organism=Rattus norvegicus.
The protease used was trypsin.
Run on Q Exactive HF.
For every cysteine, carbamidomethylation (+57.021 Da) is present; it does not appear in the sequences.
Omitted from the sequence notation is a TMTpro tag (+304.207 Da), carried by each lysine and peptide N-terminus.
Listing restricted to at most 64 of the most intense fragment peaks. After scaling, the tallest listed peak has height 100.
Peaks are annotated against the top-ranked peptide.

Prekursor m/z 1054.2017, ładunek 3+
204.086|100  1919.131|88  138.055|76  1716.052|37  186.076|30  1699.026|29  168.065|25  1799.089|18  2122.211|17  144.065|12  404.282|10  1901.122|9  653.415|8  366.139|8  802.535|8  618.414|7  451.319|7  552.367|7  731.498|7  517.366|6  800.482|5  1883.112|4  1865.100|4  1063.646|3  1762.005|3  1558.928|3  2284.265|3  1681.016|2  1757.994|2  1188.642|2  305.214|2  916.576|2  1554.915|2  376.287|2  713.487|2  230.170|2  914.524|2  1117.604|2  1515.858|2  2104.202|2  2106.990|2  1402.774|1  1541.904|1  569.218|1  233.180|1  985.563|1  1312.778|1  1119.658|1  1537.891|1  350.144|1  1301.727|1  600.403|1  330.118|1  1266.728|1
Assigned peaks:
- 138.055: HexNAc fragment oxonium
- 144.065: HexNAc fragment oxonium
- 168.065: HexNAc-2H2O oxonium
- 186.076: HexNAc-H2O oxonium
- 204.086: HexNAc oxonium
- 305.214: cleaved tag
- 366.139: HexHexNAc oxonium
- 376.287: a1
- 404.282: b1
- 451.319: y1
- 517.366: b2
- 552.367: y2
- 600.403: b3-H2O
- 618.414: b3
- 653.415: y3
- 713.487: b4-H2O
- 731.498: b4
- 800.482: y4
- 802.535: b5
- 914.524: y5
- 916.576: b6
- 985.563: y6
- 1063.646: b7
- 1312.778: y9
- 1716.052: Y0
- 1919.131: Y1
- 2122.211: Y2
- 2284.265: Y3
Possible sequences: {"VLTLANFTTK carrying about 1445 Da of N-glycan of unsettled composition": "high, 90%"}